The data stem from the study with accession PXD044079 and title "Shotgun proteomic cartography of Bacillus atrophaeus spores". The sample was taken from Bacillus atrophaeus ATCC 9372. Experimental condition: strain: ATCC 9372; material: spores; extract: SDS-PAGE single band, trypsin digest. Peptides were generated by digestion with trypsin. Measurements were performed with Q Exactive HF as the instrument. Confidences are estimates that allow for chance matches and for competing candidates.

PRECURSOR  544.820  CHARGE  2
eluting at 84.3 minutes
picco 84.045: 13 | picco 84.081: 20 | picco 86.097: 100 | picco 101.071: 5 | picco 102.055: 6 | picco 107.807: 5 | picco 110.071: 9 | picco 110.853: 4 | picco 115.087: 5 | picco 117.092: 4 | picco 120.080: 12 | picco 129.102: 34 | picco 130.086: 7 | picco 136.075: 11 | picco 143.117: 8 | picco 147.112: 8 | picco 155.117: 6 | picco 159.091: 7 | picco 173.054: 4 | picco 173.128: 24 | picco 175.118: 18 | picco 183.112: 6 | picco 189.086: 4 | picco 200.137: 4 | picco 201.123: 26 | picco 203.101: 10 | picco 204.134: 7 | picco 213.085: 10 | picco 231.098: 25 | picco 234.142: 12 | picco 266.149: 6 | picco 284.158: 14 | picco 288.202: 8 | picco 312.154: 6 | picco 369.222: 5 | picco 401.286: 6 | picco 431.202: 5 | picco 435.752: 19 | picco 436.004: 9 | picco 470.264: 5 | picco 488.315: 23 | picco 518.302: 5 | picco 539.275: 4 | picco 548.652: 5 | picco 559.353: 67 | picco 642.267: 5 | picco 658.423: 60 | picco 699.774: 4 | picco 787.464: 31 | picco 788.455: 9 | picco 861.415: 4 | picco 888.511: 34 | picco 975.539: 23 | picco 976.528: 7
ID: LSTEVASILR [secure, 99%]
Mods: none | Chemical formula: C47H85N13O16 | Calculated mass: 1087.6237 Da | Share of listed intensity explained: 68% | Bond coverage: 9 of 9 | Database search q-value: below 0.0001 | Protein match: Large ribosomal subunit protein uL13 (rplM, A0ABM5M3W6) | Protein positions: 29-38 | Protein's organism: Bacillus atrophaeus | Observed mass: 1087.625 Da
Assignments: 84.045 imm. E-H2O | 86.097 imm. L/I | 102.055 imm. E | 173.128 a2 | 175.118 y1 | 183.112 b2-H2O | 189.086 internal-ST | 201.123 b2 | 203.101 internal-TE-CO | 213.085 internal-TE-H2O | 231.098 internal-TE | 284.158 b3-H2O | 288.202 y2 | 401.286 y3 | 435.752 y8-H2O++ | 488.315 y4 | 559.353 y5 | 658.423 y6 | 787.464 y7 | 888.511 y8 | 975.539 y9